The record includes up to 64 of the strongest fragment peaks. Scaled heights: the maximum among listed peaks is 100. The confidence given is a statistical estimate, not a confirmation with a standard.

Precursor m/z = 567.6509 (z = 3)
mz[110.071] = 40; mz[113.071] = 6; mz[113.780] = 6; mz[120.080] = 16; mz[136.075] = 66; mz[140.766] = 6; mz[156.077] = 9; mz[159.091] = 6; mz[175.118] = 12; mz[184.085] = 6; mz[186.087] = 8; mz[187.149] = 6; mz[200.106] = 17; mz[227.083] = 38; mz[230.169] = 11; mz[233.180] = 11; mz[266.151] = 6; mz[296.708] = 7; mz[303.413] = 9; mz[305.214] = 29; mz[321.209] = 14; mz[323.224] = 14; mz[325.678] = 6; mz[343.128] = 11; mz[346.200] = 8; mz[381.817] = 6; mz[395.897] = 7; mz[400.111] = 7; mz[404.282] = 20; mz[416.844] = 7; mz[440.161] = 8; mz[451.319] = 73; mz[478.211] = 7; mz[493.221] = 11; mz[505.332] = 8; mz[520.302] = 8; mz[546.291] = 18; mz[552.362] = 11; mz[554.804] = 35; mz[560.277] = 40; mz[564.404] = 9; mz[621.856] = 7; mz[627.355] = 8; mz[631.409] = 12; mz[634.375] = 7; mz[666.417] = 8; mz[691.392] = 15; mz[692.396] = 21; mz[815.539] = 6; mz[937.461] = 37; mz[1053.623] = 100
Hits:
  [+304.2071]-VTEGMDVVDK[+304.2071] (secure)
Elemental formula: C61[13C]14H127N13[15N]4O24S
Calculated mass: 1699.9312 Da
Error: -0.2 ppm
Cleavages seen: 6 of 9
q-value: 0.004
Neutral mass: 1699.931 Da
Interpreted peaks:
mz[110.071] = 40 "?"; mz[113.071] = 6 "?"; mz[113.780] = 6 "?"; mz[120.080] = 16 "?"; mz[136.075] = 66 "?"; mz[140.766] = 6 "?"; mz[156.077] = 9 "?"; mz[159.091] = 6 "?"; mz[175.118] = 12 "?"; mz[184.085] = 6 "?"; mz[186.087] = 8 "?"; mz[187.149] = 6 "?"; mz[200.106] = 17 "?"; mz[227.083] = 38 "?"; mz[230.169] = 11 "?"; mz[233.180] = 11 "?"; mz[266.151] = 6 "?"; mz[296.708] = 7 "?"; mz[303.413] = 9 "?"; mz[305.214] = 29 "cleaved tag"; mz[321.209] = 14 "?"; mz[323.224] = 14 "?"; mz[325.678] = 6 "?"; mz[343.128] = 11 "?"; mz[346.200] = 8 "?"; mz[381.817] = 6 "?"; mz[395.897] = 7 "?"; mz[400.111] = 7 "?"; mz[404.282] = 20 "b1"; mz[416.844] = 7 "?"; mz[440.161] = 8 "?"; mz[451.319] = 73 "y1"; mz[478.211] = 7 "?"; mz[493.221] = 11 "?"; mz[505.332] = 8 "b2"; mz[520.302] = 8 "?"; mz[546.291] = 18 "?"; mz[552.362] = 11 "?"; mz[554.804] = 35 "?"; mz[560.277] = 40 "?"; mz[564.404] = 9 "?"; mz[621.856] = 7 "?"; mz[627.355] = 8 "?"; mz[631.409] = 12 "?"; mz[634.375] = 7 "b3"; mz[666.417] = 8 "?"; mz[691.392] = 15 "b4"; mz[692.396] = 21 "?"; mz[815.539] = 6 "?"; mz[937.461] = 37 "b6"; mz[1053.623] = 100 "?"

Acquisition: Protease: trypsin. MS instrument: Orbitrap Exploris 480. Charge deconvolution was applied to those fragments whose charge was readable.